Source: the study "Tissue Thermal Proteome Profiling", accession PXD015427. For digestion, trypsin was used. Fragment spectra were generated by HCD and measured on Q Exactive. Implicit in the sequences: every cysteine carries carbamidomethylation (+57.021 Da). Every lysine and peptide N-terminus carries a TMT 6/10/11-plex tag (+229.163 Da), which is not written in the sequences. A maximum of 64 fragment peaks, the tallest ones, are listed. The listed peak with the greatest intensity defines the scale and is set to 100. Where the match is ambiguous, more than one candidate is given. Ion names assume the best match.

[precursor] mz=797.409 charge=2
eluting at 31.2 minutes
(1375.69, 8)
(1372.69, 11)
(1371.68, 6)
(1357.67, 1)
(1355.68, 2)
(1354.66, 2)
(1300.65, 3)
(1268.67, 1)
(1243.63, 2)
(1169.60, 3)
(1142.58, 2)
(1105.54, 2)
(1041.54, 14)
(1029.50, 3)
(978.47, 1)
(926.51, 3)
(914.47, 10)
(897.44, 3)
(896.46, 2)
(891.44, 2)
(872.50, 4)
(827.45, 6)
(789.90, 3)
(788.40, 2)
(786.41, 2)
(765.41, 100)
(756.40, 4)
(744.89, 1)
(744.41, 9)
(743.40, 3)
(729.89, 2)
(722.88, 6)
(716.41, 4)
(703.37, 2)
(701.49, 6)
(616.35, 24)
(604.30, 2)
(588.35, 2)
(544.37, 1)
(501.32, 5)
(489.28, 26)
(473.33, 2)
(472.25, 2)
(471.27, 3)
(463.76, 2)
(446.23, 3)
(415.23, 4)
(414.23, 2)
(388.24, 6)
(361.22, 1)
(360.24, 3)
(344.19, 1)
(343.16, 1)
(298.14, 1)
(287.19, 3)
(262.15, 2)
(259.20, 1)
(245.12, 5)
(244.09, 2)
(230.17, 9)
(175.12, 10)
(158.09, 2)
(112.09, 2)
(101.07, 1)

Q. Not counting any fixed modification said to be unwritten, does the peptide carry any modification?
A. Yes. Present: oxidation on M6.

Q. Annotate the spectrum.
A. 175.12 y1 +R, 262.15 y2 +S, 361.22 y3 +V, 489.28 y4 +Q, 604.30 y5 +D, 703.37 y6 +V, 978.47 y8 +QM[Oxidation], 287.19 b1 +G, 388.24 b2 +T, 501.32 b3 +L, 616.35 b4 +D, 744.41 b5 +Q, 891.44 b6 +M[Oxidation], 1105.54 b8 +VD, 158.09 y1-NH3, 245.12 y2-NH3, 344.19 y3-NH3, 471.27 y4-H2O, 472.25 y4-NH3, 786.41 y7-CH4SO, 914.47 y8-CH4SO, 1029.50 y9-CH4SO, 1142.58 y10-CH4SO, 1243.63 y11-CH4SO, 827.45 b6-CH4SO, 926.51 b7-CH4SO, 1041.54 b8-CH4SO, 1169.60 b9-CH4SO, 1268.67 b10-CH4SO, 259.20 a1, 360.24 a2, 473.33 a3, 588.35 a4, 716.41 a5, 765.41 precursor-CH4SO²⁺, 788.40 precursor-H2O²⁺, 343.16 int VDQ, 101.07 imm(Q), 112.09 imm(R-NH3), 230.17 intact tag

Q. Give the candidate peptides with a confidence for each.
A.
  GTLDQM[Oxidation]VDQVSR | very strong

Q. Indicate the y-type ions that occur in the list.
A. y1, y2, y3, y4, y5, y6 and y8.

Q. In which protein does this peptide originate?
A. Kynurenine formamidase (Afmid, M0RC77), residues 131 to 142.